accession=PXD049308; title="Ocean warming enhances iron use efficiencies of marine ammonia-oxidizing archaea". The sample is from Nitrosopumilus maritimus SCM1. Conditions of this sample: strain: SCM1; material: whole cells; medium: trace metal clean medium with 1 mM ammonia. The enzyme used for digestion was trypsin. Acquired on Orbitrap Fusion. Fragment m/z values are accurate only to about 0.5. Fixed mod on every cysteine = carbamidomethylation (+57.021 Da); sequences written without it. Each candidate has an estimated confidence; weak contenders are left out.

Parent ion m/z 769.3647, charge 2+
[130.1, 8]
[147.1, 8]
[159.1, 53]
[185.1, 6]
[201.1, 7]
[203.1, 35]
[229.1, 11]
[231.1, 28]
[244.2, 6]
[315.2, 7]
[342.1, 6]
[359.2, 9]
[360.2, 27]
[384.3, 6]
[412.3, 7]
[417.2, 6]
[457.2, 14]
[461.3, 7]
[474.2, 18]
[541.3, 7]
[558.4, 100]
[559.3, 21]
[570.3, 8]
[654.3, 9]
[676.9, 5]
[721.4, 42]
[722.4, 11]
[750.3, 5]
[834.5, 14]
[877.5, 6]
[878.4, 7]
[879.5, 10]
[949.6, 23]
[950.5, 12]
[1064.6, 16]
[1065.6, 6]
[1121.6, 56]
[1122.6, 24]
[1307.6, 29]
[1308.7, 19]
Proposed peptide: TEWGDDLYPSNLK
Confidence: 0.99
Could also be: -
PTMs: none | Monoisotopic mass: 1536.7096 Da | Intensity explained: 81% | Species: Nitrosopumilus maritimus | Observed mass: 1536.715 Da | Stretches of unproven order: T1-E2, S10-L12
Marked peaks: y1-NH3 at 130.1 | y1 at 147.1 | immonium W at 159.1 | a2 at 203.1 | b2 at 231.1 | b3 at 417.2 | b4-NH3 at 457.2 | y4 at 461.3 | b4 at 474.2 | y5-NH3 at 541.3 | y5 at 558.4 | y5 iso1 at 559.3 | y11^2+ at 654.3 | y6 at 721.4 | y6 iso1 at 722.4 | y7 at 834.5 | y8 at 949.6 | y8 iso1 at 950.5 | y9 at 1064.6 | y9 iso1 at 1065.6 | y10 at 1121.6 | y10 iso1 at 1122.6 | y11 at 1307.6 | y11 iso1 at 1308.7